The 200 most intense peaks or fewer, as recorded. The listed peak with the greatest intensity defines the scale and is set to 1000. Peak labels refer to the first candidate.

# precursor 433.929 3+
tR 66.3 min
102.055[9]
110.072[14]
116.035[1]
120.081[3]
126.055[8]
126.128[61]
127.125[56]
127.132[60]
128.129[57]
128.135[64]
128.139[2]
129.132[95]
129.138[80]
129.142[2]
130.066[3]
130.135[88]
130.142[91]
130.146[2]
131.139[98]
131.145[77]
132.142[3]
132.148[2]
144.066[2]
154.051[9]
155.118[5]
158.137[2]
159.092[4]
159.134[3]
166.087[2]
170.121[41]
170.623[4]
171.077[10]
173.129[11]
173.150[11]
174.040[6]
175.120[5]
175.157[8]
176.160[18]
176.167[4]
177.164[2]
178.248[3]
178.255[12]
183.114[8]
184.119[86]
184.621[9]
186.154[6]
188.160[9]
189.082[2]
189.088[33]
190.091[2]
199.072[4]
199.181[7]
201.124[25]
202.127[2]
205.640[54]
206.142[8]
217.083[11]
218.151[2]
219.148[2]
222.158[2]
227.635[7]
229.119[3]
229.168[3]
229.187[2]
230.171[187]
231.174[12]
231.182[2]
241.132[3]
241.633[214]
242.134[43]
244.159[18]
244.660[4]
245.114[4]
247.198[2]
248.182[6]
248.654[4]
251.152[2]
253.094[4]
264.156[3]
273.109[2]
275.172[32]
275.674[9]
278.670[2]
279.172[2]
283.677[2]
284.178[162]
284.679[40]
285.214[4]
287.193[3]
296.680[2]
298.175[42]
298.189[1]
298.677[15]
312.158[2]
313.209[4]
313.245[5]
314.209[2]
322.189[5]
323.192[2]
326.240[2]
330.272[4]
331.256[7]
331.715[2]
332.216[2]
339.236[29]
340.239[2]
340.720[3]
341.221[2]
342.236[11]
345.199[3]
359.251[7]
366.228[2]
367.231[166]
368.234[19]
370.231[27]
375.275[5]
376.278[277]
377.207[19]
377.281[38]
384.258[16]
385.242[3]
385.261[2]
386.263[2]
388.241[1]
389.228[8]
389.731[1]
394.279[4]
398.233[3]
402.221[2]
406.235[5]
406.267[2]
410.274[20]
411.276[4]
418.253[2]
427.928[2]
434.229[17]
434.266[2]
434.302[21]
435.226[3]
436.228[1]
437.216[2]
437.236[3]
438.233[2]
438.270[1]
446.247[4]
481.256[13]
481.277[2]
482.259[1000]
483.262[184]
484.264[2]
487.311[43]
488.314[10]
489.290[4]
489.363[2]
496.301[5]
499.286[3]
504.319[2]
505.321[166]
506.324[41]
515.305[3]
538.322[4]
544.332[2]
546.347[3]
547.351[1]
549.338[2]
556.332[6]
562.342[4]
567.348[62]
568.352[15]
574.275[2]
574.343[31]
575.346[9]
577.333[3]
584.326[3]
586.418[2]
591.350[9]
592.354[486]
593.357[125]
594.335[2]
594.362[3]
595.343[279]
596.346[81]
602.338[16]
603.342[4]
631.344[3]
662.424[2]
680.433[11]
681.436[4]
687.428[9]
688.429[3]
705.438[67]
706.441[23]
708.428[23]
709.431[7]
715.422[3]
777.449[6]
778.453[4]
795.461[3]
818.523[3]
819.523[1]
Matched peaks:
- 376.278: y1
- 505.321: y2
- 592.354: y3
- 296.680: y3^2
- 705.438: y4
- 818.523: y5
- 367.231: b1
- 184.119: b1^2
- 482.259: b2
- 241.633: b2^2
- 595.343: b3
- 298.175: b3^2
- 708.428: b4
- 795.461: b5
- 398.233: b5^2
- 359.251: y1-NH3
- 487.311: y2-H2O
- 244.159: y2-H2O^2
- 574.343: y3-H2O
- 687.428: y4-H2O
- 577.333: b3-H2O
- 777.449: b5-H2O
- 389.228: b5-H2O^2
- 339.236: a1
- 567.348: a3
- 680.433: a4
- 427.928: parent-H2O^3
- 173.129: internal LS-CO
- 183.114: internal LS-H2O
- 189.088: internal SE-CO
- 199.072: internal SE-H2O
- 201.124: internal LS
- 217.083: internal SE
- 229.119: internal DL
- 314.209: internal LLS
- 102.055: E immonium
- 110.072: H immonium
- 230.171: whole tag
- 126.128: tag reporter
- 127.125: tag reporter
- 127.132: tag reporter
- 128.129: tag reporter
- 128.135: tag reporter
- 128.139: tag reporter
- 129.132: tag reporter
- 129.138: tag reporter
- 129.142: tag reporter
- 130.135: tag reporter
- 130.142: tag reporter
- 130.146: tag reporter
- 131.139: tag reporter
- 131.145: tag reporter
- 132.142: tag reporter M+1
- 132.148: tag reporter M+1
- 184.621: b1^2 M+1
- 190.091: internal SE-CO M+1
- 202.127: internal LS M+1
- 231.174: whole tag M+1
- 242.134: b2^2 M+1
- 244.660: y2-H2O^2 M+1
- 298.677: b3^2 M+1
- 340.239: a1 M+1
- 368.234: b1 M+1
- 377.281: y1 M+1
- 389.731: b5-H2O^2 M+1
- 483.262: b2 M+1
- 484.264: b2 M+2
- 488.314: y2-H2O M+1
- 506.324: y2 M+1
- 568.352: a3 M+1
- 575.346: y3-H2O M+1
- 593.357: y3 M+1
- 594.362: y3 M+2
- 596.346: b3 M+1
- 681.436: a4 M+1
- 688.429: y4-H2O M+1
- 706.441: y4 M+1
- 709.431: b4 M+1
- 778.453: b5-H2O M+1
- 819.523: y5 M+1
Proposed peptide: [TMT6plex]-HDLLSEK[TMT6plex]
Estimated confidence: very strong
Modifications: a TMT 6/10/11-plex tag on the N-terminus and a TMT 6/10/11-plex tag on K7 | Monoisotopic mass: 1298.7600 Da | Bonds covered: 6 of 6 | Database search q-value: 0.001

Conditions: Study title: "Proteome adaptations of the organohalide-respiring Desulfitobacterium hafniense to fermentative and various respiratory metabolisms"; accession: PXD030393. This one is from Desulfitobacterium hafniense DCB-2. Recorded for this sample: strain: DCB-2; material: cells; extract: OFF-Gel peptide fraction; fraction: 04. The peptides result from digestion with trypsin. Mass spectrometer Orbitrap Fusion Lumos, fragmentation HCD.